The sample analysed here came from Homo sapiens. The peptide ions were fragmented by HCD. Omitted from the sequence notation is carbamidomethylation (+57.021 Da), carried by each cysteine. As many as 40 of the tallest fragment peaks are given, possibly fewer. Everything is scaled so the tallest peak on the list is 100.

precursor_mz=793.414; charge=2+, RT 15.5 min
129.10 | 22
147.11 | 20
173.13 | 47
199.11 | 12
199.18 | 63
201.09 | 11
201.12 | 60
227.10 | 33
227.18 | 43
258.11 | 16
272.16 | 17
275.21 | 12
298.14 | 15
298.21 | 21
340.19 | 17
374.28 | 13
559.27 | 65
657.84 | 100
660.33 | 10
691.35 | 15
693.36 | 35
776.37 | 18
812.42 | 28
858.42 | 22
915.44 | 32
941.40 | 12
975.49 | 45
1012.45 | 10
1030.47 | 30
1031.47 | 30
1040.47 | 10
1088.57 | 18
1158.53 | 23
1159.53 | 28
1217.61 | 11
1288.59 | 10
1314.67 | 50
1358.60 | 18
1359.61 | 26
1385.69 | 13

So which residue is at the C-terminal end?
K, that is, lysine.

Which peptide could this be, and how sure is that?
  SIAPEIYGHEDVKK | 0.99

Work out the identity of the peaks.
129.10 → y1-H2O
147.11 → y1
173.13 → a2
199.11 → int PE-CO
201.12 → b2
227.10 → int PE
272.16 → b3
275.21 → y2
298.14 → int APE
340.19 → int PEI
374.28 → y3
657.84 → y11(2+)
693.36 → y12(2+)
812.42 → y7
975.49 → y8
1088.57 → y9
1217.61 → y10
1314.67 → y11

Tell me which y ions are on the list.
y1, y2, y3, y7, y8, y9, y10, y11 and y12.

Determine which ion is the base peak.
m/z 657.84 is due to y11(2+), that is, the last 11 residues (PEIYGHEDVKK), charge 2+.

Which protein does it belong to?
DNA replication licensing factor MCM7 (MCM7, P33993), residues 339 to 352.

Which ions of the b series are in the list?
b2 and b3.